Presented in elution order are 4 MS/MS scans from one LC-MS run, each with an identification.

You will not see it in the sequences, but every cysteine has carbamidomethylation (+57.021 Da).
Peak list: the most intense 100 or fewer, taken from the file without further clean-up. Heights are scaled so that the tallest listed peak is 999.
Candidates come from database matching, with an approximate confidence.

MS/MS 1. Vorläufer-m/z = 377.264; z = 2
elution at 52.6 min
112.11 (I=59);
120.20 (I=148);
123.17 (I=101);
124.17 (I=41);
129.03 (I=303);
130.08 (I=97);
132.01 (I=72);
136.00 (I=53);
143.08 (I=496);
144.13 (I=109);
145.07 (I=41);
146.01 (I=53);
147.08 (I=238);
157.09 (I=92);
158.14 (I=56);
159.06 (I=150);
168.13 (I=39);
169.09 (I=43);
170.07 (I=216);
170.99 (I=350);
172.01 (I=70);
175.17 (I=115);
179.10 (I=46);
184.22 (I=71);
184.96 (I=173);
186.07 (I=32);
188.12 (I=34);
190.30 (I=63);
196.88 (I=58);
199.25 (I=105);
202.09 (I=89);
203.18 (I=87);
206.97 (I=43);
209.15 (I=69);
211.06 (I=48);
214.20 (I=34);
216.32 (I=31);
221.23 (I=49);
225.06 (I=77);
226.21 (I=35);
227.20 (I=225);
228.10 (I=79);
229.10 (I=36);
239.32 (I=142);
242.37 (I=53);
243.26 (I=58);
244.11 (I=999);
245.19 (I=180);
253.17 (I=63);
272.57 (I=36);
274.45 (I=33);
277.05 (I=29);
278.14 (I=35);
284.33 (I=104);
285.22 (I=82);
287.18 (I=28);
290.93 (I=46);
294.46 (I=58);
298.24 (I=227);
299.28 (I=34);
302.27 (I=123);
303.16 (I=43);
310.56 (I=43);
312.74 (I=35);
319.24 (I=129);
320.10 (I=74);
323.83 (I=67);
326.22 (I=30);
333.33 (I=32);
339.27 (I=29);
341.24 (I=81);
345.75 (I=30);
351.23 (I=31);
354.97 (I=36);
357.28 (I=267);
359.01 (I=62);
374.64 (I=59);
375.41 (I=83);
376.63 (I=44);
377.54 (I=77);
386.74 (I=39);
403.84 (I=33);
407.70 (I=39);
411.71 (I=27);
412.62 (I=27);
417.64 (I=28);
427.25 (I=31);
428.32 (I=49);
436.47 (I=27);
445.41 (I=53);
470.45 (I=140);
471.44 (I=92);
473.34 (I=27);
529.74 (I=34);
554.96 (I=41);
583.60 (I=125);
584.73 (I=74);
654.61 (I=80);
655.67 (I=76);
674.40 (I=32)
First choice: VAILLPK
Confidence: near certain
Peak identities: y1 at 147.08, y2 at 244.11, y3 at 357.28, y4 at 470.45, y5 at 583.60, b2 at 170.99, b3 at 284.33, y1-H2O at 129.03, y2-NH3 at 227.20, a2 at 143.08

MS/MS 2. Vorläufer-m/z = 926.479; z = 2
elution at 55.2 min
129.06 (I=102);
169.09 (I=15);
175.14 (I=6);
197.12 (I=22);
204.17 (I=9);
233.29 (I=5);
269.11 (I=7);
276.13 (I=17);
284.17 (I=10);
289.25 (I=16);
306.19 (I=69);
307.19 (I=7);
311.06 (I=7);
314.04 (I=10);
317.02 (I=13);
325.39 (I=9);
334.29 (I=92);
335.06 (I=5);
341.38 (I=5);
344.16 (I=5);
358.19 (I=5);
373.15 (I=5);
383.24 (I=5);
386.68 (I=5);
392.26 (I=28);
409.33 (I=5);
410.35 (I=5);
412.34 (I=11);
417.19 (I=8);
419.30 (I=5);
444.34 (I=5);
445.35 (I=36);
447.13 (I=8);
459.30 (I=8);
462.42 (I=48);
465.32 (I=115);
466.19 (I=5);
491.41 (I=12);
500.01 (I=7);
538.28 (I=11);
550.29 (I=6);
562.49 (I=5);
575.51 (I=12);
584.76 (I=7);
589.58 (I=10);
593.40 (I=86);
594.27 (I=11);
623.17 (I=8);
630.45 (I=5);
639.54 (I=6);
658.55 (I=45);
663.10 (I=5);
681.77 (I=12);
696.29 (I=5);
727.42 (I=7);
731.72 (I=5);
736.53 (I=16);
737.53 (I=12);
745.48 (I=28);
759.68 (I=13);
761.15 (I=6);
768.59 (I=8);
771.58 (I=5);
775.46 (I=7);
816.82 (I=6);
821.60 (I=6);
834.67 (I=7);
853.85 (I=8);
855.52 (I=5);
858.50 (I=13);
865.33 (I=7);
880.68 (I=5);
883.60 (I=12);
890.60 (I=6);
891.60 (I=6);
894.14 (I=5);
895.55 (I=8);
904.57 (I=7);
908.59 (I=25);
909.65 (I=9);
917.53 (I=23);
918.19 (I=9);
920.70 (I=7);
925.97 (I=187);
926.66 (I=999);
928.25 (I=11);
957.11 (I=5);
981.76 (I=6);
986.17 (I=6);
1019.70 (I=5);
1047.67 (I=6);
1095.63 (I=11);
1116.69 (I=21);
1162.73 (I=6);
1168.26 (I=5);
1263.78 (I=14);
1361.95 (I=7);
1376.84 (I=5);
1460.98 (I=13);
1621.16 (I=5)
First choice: TRAFIFPGQGSQAVGMGK
Confidence: near certain
Peak identities: y2 at 204.17, y4 at 392.26, y5 at 491.41, y6 at 562.49, y9 at 834.67, y11 at 1019.70, y12 at 1116.69, y13 at 1263.78, y14 at 1376.84, b5 at 589.58, b6 at 736.53, b8 at 890.60, b11 at 1162.73, b13 at 1361.95, b13²⁺ at 681.77, b14 at 1460.98, y1-H2O at 129.06, b4-NH3 at 459.30, a10 at 1047.67, p-H2O²⁺ at 917.53

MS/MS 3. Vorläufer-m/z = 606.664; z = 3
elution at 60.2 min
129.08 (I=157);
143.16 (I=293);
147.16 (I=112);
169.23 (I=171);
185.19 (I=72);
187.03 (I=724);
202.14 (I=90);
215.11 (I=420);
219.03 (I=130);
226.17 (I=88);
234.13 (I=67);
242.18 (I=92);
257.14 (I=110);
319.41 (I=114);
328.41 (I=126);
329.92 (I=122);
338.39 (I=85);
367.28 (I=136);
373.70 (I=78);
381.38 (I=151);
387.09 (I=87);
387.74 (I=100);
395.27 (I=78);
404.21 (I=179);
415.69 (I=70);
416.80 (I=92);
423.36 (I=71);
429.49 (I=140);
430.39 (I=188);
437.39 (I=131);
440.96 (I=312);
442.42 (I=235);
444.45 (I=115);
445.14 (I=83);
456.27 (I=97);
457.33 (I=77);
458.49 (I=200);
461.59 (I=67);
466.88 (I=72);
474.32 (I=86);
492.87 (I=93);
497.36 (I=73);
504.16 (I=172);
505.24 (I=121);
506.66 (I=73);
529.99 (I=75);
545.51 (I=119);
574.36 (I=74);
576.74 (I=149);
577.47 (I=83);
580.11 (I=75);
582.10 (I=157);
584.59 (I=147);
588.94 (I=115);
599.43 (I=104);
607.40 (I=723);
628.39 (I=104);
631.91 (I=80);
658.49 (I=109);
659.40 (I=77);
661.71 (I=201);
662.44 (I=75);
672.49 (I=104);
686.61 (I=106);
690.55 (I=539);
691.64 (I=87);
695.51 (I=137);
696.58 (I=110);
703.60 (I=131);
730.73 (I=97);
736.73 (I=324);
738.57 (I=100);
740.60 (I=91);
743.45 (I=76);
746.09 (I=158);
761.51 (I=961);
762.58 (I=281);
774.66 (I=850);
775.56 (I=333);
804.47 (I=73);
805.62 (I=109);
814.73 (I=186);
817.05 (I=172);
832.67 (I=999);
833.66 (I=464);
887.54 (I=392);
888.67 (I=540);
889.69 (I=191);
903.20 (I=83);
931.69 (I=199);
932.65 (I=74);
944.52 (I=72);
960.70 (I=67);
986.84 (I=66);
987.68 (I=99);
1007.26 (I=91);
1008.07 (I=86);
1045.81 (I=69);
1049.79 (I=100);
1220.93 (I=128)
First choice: AAGFKDAILVAANDGVGTK
Confidence: near certain
Peak identities: y1 at 147.16, y5 at 461.59, y7 at 690.55, y8 at 761.51, y9 at 832.67, y9²⁺ at 416.80, y10 at 931.69, y15²⁺ at 736.73, b2 at 143.16, b7 at 661.71, b8 at 774.66, b9 at 887.54, b10 at 986.84, y8-H2O at 743.45, b9²⁺ or y5-NH3 at 444.45, y14²⁺ or y7-H2O at 672.49, y7 M+1 at 691.64, y8 M+1 at 762.58, b8 M+1 at 775.56, y9 M+1 at 833.66, y10 M+1 at 932.65

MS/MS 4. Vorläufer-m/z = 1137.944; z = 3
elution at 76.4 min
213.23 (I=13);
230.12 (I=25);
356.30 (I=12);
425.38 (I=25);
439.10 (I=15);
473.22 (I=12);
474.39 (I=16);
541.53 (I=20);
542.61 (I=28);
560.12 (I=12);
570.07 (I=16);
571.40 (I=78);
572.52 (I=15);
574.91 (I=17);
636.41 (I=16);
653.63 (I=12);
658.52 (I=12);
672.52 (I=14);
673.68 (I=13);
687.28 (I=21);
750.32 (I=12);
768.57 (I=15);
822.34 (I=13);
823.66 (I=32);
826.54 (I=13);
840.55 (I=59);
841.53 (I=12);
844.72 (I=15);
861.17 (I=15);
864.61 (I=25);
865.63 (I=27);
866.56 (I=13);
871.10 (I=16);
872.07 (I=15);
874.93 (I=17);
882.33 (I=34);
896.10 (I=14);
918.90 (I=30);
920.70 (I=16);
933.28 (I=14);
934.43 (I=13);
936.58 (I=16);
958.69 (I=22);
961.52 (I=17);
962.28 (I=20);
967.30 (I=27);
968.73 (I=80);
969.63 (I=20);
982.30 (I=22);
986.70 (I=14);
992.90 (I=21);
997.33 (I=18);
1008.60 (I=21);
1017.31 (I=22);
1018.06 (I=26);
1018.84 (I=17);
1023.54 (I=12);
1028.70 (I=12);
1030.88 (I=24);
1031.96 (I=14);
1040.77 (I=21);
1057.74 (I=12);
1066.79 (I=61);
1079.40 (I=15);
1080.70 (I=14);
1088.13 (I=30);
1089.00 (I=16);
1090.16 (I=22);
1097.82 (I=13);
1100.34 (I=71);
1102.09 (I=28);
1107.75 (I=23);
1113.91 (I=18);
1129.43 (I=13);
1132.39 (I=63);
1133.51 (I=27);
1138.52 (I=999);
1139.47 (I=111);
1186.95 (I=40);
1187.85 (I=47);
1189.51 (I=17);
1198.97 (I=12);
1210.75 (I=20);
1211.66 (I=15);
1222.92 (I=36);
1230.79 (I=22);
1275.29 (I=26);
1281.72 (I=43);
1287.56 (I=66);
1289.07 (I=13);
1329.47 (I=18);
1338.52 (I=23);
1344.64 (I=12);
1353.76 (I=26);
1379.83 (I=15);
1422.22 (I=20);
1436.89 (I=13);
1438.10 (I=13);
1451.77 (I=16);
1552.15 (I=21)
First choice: DTPARPPEPPKPAPVPDALLAAAVAEPATPPETK
Confidence: very likely
Peak identities: y4 at 474.39, y5 at 571.40, y6 at 672.52, y8 at 840.55, y12 at 1210.75, y13 at 1281.72, y23²⁺ at 1113.91, b8 at 864.61, b9 at 961.52, b14 at 1451.77, b17²⁺ at 882.33, b20²⁺ at 1030.88, b22²⁺ at 1102.09, b24²⁺ at 1186.95, y10-NH3 at 1023.54, p-H2O³⁺ at 1132.39, y5 M+1 at 572.52, y8 M+1 at 841.53, y12 M+1 at 1211.66

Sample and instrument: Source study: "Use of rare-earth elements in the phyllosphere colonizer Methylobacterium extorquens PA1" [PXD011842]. The sample originates from Methylorubrum extorquens PA1. Experimental condition: strain: PA1; material: bacterial cells. Digestion: trypsin. For these measurements the instrument was Orbitrap Fusion and fragmentation was done by HCD. Fragment m/z values are accurate only to about 0.5.